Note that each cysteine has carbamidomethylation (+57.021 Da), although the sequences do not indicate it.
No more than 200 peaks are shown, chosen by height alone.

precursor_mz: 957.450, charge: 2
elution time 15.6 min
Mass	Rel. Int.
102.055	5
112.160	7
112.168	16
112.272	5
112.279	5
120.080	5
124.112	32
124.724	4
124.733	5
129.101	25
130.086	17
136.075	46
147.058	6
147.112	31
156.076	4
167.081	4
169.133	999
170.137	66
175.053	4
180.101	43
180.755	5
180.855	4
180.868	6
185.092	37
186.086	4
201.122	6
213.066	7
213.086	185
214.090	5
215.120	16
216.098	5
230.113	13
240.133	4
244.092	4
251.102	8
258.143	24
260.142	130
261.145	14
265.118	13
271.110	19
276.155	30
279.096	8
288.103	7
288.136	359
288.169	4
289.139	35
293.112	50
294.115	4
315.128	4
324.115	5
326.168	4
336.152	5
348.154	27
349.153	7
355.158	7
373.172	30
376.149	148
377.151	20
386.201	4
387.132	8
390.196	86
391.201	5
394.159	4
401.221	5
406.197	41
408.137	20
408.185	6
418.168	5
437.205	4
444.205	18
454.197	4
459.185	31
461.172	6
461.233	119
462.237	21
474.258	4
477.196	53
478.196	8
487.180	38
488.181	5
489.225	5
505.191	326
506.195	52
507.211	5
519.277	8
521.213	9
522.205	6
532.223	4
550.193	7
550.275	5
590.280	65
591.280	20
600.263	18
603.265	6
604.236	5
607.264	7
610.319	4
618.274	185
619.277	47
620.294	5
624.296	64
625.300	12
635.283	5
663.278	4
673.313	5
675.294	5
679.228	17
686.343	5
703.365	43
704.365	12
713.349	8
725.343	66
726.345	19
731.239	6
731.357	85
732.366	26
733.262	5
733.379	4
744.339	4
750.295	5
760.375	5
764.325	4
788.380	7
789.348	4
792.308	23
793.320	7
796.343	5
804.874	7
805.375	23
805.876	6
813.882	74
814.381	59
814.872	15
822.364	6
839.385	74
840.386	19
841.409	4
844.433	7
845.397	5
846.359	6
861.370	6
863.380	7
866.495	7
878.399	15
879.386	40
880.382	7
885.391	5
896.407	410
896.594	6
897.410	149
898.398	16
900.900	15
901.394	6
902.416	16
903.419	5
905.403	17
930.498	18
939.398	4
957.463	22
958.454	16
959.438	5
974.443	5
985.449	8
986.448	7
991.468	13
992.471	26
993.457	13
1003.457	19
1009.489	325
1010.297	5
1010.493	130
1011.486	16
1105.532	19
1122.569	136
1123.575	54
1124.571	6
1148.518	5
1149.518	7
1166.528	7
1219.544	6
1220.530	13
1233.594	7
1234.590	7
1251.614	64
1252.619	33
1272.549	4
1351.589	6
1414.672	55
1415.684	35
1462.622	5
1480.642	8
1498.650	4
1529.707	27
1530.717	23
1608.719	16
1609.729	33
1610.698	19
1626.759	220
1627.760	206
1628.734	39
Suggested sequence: (carb)-LMPDYEILGNTYANEK
Confidence: 0.30
Lower-ranked matches: something unlisted, probability 0.70
Measured neutral mass: 1912.885 Da
Interpreted peaks: imm(E) 102.055 | a1 129.101 | y1-17 130.086 | imm(Y) 136.075 | y1 147.112 | internal-PD-28 185.092 | internal-AN 186.086 | internal-PD 213.086 | internal-PD 13C 214.090 | internal-NT 216.098 | internal-NE 244.092 | internal-DY-28 251.102 | y2-18 258.143 | a2 260.142 | a2 13C 261.145 | internal-TY 265.118 | y2 276.155 | internal-DY 279.096 | b2 288.136 | b2 13C 289.139 | internal-YE 293.112 | internal-YE 13C 294.115 | internal-ANE 315.128 | internal-TYA 336.152 | y3-17 373.172 | internal-PDY 376.149 | internal-PDY 13C 377.151 | internal-LGNT 386.201 | y3 390.196 | y3 13C 391.201 | internal-YEI 406.197 | internal-DYE 408.137 | y4-17 444.205 | y4 461.233 | y4 13C 462.237 | internal-PDYE 505.191 | internal-PDYE 13C 506.195 | internal-YEIL 519.277 | y5-17 607.264 | internal-PDYEI 618.274 | internal-PDYEI 13C 619.277 | y5 624.296 | y5 13C 625.300 | a5 635.283 | b5 663.278 | y6 725.343 | y6 13C 726.345 | internal-PDYEIL 731.357 | internal-PDYEIL 13C 732.366 | y14-18^2+ 804.874 | y14-17^2+ 805.375 | y14-17^2+ 13C 805.876 | y14^2+ 813.882 | y14^2+ 13C 814.381 | y7-17 822.364 | y7 839.385 | y7 13C 840.386 | y8-18 878.399 | y8-17 879.386 | y8-17 13C 880.382 | y8 896.407 | y8 13C 897.410 | b7 905.403 | y9-17 992.471 | y9 1009.489 | y9 13C 1010.493 | y10 1122.569 | y10 13C 1123.575 | y10 13C2 1124.571 | y11-17 1234.590 | y11 1251.614 | y11 13C 1252.619 | y12 1414.672 | y12 13C 1415.684 | y13 1529.707 | y13 13C 1530.717 | y14-17 1609.729 | y14 1626.759 | y14 13C 1627.760

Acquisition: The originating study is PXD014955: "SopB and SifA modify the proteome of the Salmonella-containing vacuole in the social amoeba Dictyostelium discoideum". Organisms in this study: Dictyostelium discoideum and Salmonella enterica subsp. enterica serovar Typhimurium str. 14028S. The study asks how the Salmonella Typhimurium effectors SopB and SifA remodel the Salmonella-containing vacuole in the amoeba Dictyostelium discoideum. Fractions enriched in the vacuoles were isolated from amoebae infected with wild-type, sopB or sifA bacteria and analysed by gel-fractionated shotgun proteomics. Recorded for this sample: fraction: gel slice 7. The protease here was trypsin. How were the spectra acquired? On Q Exactive, using HCD.